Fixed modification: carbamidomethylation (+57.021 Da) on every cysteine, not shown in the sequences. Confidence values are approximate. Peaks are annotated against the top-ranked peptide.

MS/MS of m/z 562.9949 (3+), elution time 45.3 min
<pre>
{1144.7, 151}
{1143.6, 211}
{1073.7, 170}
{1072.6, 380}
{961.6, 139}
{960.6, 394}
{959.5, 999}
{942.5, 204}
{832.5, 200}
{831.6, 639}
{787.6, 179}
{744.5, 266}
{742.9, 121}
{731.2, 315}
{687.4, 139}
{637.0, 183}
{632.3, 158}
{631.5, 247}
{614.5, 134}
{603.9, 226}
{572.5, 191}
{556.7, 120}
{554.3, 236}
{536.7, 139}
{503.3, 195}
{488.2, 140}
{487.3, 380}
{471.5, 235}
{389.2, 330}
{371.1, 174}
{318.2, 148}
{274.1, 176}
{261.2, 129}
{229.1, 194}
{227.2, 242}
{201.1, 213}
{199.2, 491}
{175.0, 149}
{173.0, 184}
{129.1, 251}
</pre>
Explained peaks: 175.0 = y1 +R; 503.3 = y4 +SLK; 631.5 = y5 +Q; 744.5 = y6 +I; 831.6 = y7 +S; 959.5 = y8 +Q; 1072.6 = y9 +I; 536.7 = y9(2+); 1143.6 = y10 +A; 572.5 = y10(2+); 637.0 = y11(2+) +E; 687.4 = y12(2+) +T; 731.2 = y13(2+) +S; 787.6 = y14(2+) +L; 227.2 = b2 +IL; 614.5 = y5-17; 199.2 = a2; 832.5 = y7 iso1; 960.6 = y8 iso1; 1073.7 = y9 iso1; 1144.7 = y10 iso1
Possible sequences:
1. ILSTEAIQSIQSLKR (99%)
Mass error: -2.8 ppm | Share of listed intensity explained: 62% | Observed mass: 1685.963 Da | Order taken from the database: S12-K14

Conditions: Species of origin: Arabidopsis thaliana. The study asks how CLE45 peptide signalling through the receptor kinase BAM3 regulates its downstream effector MAKR5 in Arabidopsis vascular development. MAKR5-GFP was immunoprecipitated from wild-type or bam3-2 backgrounds after mock or CLE45 treatment in three experiments (roots, seedlings, VISUAL-assay cotyledons). Interactors and MAKR5 phosphorylation were analysed by LC-MS/MS. Sample conditions: treatment: CLE45 peptide; material: roots; dose: 20 nM; time: 3 h treatment; extract: anti-GFP immunoprecipitate, gel lane 15-250 kDa. Proteins were digested with trypsin. Acquired on Orbitrap Fusion. Expect fragment mass errors of up to 0.5 m/z.